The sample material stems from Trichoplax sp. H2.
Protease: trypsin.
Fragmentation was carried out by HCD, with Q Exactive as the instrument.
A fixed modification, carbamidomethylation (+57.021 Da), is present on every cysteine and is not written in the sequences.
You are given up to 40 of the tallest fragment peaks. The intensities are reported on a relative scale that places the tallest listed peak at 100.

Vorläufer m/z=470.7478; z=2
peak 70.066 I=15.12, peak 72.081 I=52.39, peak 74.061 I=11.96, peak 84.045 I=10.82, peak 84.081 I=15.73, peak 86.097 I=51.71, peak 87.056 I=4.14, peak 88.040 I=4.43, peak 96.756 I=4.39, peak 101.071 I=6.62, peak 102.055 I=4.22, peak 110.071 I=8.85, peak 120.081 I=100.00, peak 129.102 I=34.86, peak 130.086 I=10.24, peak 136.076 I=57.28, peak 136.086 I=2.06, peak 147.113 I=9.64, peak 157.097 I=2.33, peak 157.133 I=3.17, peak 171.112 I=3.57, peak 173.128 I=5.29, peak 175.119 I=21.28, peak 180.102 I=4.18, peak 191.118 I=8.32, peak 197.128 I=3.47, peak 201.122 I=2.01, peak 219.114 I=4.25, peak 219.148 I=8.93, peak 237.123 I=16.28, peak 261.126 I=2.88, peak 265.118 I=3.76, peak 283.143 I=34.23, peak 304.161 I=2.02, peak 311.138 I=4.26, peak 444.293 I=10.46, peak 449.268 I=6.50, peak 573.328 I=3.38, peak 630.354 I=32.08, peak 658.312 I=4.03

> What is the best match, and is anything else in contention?
FYGEAVVR
Posterior probability: 98%
Other possibilities: none close

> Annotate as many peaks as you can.
120.081 (imm. F), 136.076 (imm. Y), 72.081 (imm. V), 283.143 (a2), 630.354 (y6), 175.119 (y1), 84.045 (imm. E-18), 444.293 (y4), 311.138 (b2), 102.055 (imm. E), 171.112 (int(AV)), 573.328 (y5)

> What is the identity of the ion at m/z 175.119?
The signal at m/z 175.119 is annotated y1: the last residue (R), charge 1+.

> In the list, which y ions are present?
y1, y4, y5 and y6.

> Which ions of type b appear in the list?
b2.

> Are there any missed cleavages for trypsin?
The peptide contains none.